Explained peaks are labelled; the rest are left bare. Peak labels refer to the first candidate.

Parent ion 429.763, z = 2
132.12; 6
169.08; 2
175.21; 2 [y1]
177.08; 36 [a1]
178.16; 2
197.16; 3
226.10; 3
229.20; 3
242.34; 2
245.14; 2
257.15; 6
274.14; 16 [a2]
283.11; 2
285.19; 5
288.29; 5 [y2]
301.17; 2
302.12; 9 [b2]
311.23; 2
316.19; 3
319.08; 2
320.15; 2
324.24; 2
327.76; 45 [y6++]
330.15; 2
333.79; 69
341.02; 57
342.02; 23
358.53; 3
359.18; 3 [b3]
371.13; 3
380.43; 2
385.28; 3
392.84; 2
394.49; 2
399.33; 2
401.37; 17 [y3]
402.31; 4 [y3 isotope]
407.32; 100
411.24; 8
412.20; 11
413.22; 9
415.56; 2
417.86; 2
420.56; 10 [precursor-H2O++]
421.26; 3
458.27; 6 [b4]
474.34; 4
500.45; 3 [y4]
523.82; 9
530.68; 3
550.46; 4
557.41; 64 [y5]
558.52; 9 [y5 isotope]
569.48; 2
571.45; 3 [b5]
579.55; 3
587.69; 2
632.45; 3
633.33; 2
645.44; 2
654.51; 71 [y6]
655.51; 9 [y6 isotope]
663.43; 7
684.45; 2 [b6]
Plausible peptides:
- [+57.0215]-FPGVLIR 70%

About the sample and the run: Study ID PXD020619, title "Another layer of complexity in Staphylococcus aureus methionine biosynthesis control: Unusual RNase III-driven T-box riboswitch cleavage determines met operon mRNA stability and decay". This sample is of Staphylococcus aureus subsp. aureus str. Newman origin. The sample: strain: Newman; material: cells; medium: chemically defined medium without methionine; treatment: methionine addition after methionine deprivation; dose: 10 mM methionine; time: 60 min after methionine addition; method: Orbitrap Elite, label-free. Protease for the digest: trypsin. Dissociation method: CID. Low-resolution MS/MS; allow 0.5 m/z on fragment masses.